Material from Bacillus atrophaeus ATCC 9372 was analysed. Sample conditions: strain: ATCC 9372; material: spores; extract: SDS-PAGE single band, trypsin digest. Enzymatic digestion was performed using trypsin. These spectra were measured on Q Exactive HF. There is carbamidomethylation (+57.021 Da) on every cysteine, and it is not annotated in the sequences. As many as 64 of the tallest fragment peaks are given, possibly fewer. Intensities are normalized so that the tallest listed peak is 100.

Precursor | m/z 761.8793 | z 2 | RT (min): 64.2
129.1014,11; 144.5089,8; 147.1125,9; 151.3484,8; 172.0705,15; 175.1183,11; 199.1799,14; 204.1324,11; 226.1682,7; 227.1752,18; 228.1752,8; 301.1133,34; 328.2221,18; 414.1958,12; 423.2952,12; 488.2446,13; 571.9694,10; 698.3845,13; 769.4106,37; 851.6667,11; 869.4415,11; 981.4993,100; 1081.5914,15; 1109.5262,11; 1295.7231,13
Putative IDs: {"NGELQPDAPLPSER": "99%"}
PTMs: none; Elemental formula: C64H103N19O24; Error: +1.1 ppm; Backbone bonds with an ion: 8 of 13; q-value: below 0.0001; Species: Bacillus atrophaeus; Residues the ladder does not order: N1-G2, P6-D7, P9-L10, P11-E13
What each peak is: 175.1183 is y1, 488.2446 is y4, 698.3845 is y6, 769.4106 is y7, 981.4993 is y9, 172.0705 is b2, 301.1133 is b3, 414.1958 is b4
Likely interfering peptide: LITLVIEAAHKEGK [z=2] - 147.1125 is y1, 204.1324 is y2, 227.1752 is b2, 328.2221 is b3, 869.4415 is y8, 1081.5914 is y10, 1295.7231 is y12